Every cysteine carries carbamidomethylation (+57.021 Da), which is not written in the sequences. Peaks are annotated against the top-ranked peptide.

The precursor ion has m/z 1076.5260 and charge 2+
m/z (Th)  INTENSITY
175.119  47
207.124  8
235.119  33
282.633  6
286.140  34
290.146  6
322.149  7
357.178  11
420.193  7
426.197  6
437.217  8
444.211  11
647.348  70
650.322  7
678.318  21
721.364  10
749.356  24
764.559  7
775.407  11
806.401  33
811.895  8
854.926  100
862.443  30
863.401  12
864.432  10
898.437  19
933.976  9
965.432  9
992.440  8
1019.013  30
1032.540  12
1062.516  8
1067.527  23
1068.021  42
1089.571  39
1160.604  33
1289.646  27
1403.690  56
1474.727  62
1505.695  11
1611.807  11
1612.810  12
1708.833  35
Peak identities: y1 +R 175.119; y2 +D 290.146; y3 +F 437.217; y5 +PL 647.348; y7 +GA 775.407; y8 +S 862.443; y10 +GL 1032.540; y11 +G 1089.571; y12 +A 1160.604; y13 +E 1289.646; y14 +N 1403.690; y15 +A 1474.727; y16 +H 1611.807; y16++ 806.401; y17 +P 1708.833; y17++ 854.926; y18++ +S 898.437; y21++ +GLA 1019.013; b3 +DGL 286.140; b4 +A 357.178; b5 +S 444.211; b7 +PH 678.318; b8 +A 749.356; b9 +N 863.401; b10 +E 992.440; b17 1505.695; y3-NH3 420.193; b5-H2O 426.197; a7 650.322; a8 721.364; prec-H2O++ 1067.527; prec-NH3++ 1068.021; int PH-CO 207.124; int PH 235.119; int SPH 322.149; y16 13C 1612.810
ID: DGLASPHANEAGGLSGAPLFDR
Estimated confidence: 0.99
Modifications: none; Calculated mass: 2151.0345 Da; Error: +1.4 ppm; Matched intensity: 94%; Bonds covered: 17 of 21; Residues whose order the peaks leave open: G2-L3, G13-L14, G16-A17, P18-L19

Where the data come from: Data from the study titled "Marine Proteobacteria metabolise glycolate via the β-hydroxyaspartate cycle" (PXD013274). The sample under study is from Paracoccus denitrificans PD1222. Sample details: strain: PD1222; material: cells; time: mid-exponential phase; extract: SDS lysate, tryptic peptides (SP3). Protease for the digest: trypsin. For these measurements the instrument was Q Exactive.